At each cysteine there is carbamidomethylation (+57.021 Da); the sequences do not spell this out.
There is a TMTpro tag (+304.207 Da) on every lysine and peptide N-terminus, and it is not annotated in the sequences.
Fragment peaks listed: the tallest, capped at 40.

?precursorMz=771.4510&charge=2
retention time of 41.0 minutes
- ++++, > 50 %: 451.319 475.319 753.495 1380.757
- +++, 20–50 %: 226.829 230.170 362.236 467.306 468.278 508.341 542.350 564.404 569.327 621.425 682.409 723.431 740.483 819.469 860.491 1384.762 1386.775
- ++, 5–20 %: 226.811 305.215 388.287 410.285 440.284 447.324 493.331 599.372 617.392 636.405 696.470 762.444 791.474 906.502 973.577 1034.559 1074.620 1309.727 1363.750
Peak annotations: cleaved tag 305.215 | a1 440.284 | y1 451.319 | b1 468.278 | y2 508.341 | b2 569.327 | y3 636.405 | b3 682.409 | y4 723.431 | parent-H2O++ 762.444 | a4 791.474 | b4 819.469 | y5 860.491 | b5 906.502 | y6 973.577 | b6 1034.559 | y7 1074.620
Candidate peptides: {"YTLHSQGK": "99%"}
Calculated monoisotopic mass: 1540.8859 Da
Precursor mass error: +1.0 ppm
Explained intensity: 39%
Cleavages seen: 7 of 7
Residues the ladder does not order: none

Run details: Proteins were proteolysed with trypsin. MS instrument: Orbitrap Fusion Lumos.